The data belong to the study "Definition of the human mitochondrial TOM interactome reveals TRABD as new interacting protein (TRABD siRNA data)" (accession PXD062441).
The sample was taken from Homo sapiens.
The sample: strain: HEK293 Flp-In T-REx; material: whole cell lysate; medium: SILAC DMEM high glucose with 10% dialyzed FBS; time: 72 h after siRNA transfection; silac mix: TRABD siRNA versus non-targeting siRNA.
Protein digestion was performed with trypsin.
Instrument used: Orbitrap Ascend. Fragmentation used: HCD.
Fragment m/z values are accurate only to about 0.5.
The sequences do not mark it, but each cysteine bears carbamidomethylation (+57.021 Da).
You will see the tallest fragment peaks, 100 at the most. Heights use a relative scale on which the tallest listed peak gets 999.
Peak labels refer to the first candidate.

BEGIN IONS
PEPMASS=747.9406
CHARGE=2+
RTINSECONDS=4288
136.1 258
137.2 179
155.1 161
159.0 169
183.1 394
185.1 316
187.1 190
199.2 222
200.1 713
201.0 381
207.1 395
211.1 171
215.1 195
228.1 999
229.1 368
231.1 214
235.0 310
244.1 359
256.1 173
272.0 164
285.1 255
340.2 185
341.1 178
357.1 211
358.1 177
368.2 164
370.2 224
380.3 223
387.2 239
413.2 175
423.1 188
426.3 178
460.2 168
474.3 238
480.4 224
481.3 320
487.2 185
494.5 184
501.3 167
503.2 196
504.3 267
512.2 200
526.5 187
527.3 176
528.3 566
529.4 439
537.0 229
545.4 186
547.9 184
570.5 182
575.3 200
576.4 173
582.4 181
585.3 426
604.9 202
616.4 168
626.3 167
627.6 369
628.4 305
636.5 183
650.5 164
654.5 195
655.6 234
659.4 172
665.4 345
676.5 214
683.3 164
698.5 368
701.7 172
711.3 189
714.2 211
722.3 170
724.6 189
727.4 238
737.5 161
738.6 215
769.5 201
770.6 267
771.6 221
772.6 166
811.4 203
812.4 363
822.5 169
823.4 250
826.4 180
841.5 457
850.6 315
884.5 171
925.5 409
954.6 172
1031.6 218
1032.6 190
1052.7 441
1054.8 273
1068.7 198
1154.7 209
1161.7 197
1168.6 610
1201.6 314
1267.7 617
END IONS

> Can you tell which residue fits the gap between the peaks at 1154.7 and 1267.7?
The spacing of 113.0 matches leucine or isoleucine (L/I), whose residue mass is 113.1.

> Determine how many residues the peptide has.
It contains 13 residues.

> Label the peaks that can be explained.
155.1 -> y1 | 200.1 -> a2 | 211.1 -> b2-NH3 | 228.1 -> b2 | 380.3 -> y3 | 481.3 -> y4 | 636.5 -> b6-H2O | 654.5 -> b6 | 727.4 -> y6 | 841.5 -> y7 | 954.6 -> y8 | 1154.7 -> y10 | 1267.7 -> y11

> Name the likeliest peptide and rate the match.
NIISLLNVFTPQK(+8)
Estimated confidence: secure, 99%

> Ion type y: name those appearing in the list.
y1, y3, y4, y6, y7, y8, y10 and y11.